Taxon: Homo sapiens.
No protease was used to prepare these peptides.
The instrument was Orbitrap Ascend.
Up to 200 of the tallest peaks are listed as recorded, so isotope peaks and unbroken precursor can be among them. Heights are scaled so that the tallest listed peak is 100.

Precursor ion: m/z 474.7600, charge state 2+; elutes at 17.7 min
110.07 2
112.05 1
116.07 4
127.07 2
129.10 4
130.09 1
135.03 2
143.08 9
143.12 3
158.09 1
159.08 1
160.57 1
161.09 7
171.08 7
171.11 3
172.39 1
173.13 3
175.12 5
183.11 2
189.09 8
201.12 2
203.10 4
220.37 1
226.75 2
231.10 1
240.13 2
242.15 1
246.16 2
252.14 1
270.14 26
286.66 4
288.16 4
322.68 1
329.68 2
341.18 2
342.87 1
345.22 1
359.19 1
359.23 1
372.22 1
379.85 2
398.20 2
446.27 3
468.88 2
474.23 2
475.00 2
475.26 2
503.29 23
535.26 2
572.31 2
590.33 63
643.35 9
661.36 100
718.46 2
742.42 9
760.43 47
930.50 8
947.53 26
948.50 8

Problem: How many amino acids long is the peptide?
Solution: Number of residues: 10.

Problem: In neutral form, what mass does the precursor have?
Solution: The calculation (m/z − 1.00728) × 2 returns 947.505 Da.

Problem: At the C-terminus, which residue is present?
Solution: Arginine, R.

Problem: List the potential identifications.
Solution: STVASGTVAR [firm, 99%]

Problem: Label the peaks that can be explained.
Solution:
- internal VA-CO, 143.12
- y1-NH3, 158.09
- internal AS, 159.08
- a2, 161.09
- b2-H2O, 171.08
- internal VA, 171.11
- internal TV-CO, 173.13
- y1, 175.12
- internal TV-H2O, 183.11
- b2, 189.09
- internal TV, 201.12
- y2, 246.16
- b3-H2O, 270.14
- y6-H2O++, 286.66
- b3, 288.16
- b4-H2O, 341.18
- y3, 345.22
- b4, 359.19
- y4, 446.27
- y5, 503.29
- y6-H2O, 572.31
- y6, 590.33
- y7-H2O, 643.35
- y7, 661.36
- y8-H2O, 742.42
- y8, 760.43